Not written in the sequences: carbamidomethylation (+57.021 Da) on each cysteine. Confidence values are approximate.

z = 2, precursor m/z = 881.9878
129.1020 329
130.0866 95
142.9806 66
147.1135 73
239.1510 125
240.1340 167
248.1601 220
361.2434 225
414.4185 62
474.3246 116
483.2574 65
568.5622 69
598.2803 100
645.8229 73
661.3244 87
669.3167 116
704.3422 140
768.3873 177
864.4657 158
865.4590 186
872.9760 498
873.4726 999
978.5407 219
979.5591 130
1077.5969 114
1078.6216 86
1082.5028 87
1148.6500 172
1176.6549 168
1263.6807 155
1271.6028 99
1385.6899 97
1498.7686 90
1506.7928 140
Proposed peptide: QKDKDAVIEFDILTK
Reliability: strong
Calculated mass: 1761.9513 Da
Error: +5.5 ppm
Matched intensity: 80%
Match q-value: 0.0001
From protein: Ribosome-binding ATPase YchF (ychF, A0ABN3ZF30)
Residues: 153-167
Matched peaks:
m/z 147.1135: y1
m/z 248.1601: y2
m/z 361.2434: y3
m/z 474.3246: y4
m/z 865.4590: y7
m/z 978.5407: y8
m/z 1077.5969: y9
m/z 1148.6500: y10
m/z 1263.6807: y11
m/z 1506.7928: y13
m/z 129.1020: y1-H2O
m/z 130.0866: y1-NH3
m/z 239.1510: b2-H2O
m/z 240.1340: b2-NH3
m/z 483.2574: b4-NH3
m/z 598.2803: b5-NH3
m/z 669.3167: b6-NH3
m/z 768.3873: b7-NH3
m/z 1271.6028: b11-H2O
m/z 1385.6899: b12-NH3
m/z 1498.7686: b13-NH3
m/z 872.9760: prec-H2O++
m/z 873.4726: prec-NH3++

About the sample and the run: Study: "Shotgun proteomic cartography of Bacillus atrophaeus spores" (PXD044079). The sample was prepared from Bacillus atrophaeus ATCC 9372. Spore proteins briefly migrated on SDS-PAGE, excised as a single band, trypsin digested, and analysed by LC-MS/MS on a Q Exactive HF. The digest was prepared with trypsin. Mass spectrometer used: Q Exactive HF.